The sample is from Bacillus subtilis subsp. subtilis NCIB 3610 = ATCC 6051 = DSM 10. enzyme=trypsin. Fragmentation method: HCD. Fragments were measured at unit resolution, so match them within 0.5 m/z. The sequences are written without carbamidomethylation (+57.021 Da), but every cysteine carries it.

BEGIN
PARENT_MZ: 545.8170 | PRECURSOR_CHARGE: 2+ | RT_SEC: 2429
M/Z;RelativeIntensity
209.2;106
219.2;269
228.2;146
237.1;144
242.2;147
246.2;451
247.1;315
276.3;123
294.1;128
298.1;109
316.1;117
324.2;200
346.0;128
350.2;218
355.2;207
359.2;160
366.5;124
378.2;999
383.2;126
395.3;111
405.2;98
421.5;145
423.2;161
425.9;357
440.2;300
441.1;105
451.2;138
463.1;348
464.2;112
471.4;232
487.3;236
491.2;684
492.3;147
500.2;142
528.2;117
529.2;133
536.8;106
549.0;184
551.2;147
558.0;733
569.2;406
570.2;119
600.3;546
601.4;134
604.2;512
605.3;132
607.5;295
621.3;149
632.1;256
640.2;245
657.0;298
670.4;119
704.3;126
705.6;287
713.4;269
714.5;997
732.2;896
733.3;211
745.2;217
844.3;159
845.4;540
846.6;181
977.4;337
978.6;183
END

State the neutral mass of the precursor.
1089.619 Da, from (m/z − 1.00728) × 2.

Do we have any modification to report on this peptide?
The answer is yes: cyclisation to pyroglutamate on the N-terminus.

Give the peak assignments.
246.2  y(2) +VK
359.2  y(3) +I
487.3  y(4) +Q
600.3  y(5) +L
713.4  y(6) +I
425.9  y(7) 2+ +H
378.2  b(3) +(pyro)-QEH
491.2  b(4) +I
604.2  b(5) +L
732.2  b(6) +Q
845.4  b(7) +I
350.2  a(3)
536.8  precursor-H2O 2+
492.3  b(4) M+1
601.4  y(5) M+1
605.3  b(5) M+1
733.3  b(6) M+1

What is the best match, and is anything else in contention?
(pyro)-QEHILQIVK (confident, 99%)

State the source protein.
Transcriptional repressor CcpN (ccpN, O34994), residues 10 to 18.

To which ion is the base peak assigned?
It is b(3) at m/z 378.2: the first 3 residues (QEH), charge 1+.